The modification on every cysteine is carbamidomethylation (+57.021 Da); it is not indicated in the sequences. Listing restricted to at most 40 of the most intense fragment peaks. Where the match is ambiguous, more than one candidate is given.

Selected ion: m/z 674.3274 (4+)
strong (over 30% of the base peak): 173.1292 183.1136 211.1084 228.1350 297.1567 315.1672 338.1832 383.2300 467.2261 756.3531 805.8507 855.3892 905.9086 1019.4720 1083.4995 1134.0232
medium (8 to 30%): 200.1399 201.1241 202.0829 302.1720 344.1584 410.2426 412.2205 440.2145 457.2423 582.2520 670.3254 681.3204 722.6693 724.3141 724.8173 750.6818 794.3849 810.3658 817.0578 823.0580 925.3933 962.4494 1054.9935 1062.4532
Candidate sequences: {"INSLTGANITVYHTFHDEVDEYR": "99%"}
Molecular formula: C119H176N32O40
Precursor mass error: +3.1 ppm
Matched intensity: 86%
Cleavages seen: 18 of 22
From protein: DNA-dependent metalloprotease SPRTN (SPRTN, Q9H040)
Location: 141-163
Protein's organism: Homo sapiens
Precursor neutral mass: 2693.280 Da
Fragment ions:
- 173.1292: internal SL-CO
- 183.1136: internal SL-H2O
- 200.1399: a2
- 201.1241: internal SL
- 202.0829: internal NS
- 211.1084: b2-NH3
- 228.1350: b2
- 297.1567: b3-H2O
- 302.1720: internal SLT
- 315.1672: b3
- 338.1832: y2
- 344.1584: internal TGAN
- 410.2426: b4-H2O
- 467.2261: y3
- 582.2520: y4
- 681.3204: y5
- 722.6693: y18^3
- 724.3141: y11^2
- 724.8173: y11^2 13C
- 756.3531: y19^3
- 805.8507: y12^2
- 810.3658: y6
- 823.0580: y21^3
- 855.3892: y13^2
- 905.9086: y14^2
- 925.3933: y7
- 962.4494: y15^2
- 1019.4720: y16^2
- 1054.9935: y17^2
- 1062.4532: y8
- 1083.4995: y18^2
- 1134.0232: y19^2

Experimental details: Sample: Homo sapiens. Peptides were produced with trypsin as the protease. Acquired with HCD fragmentation.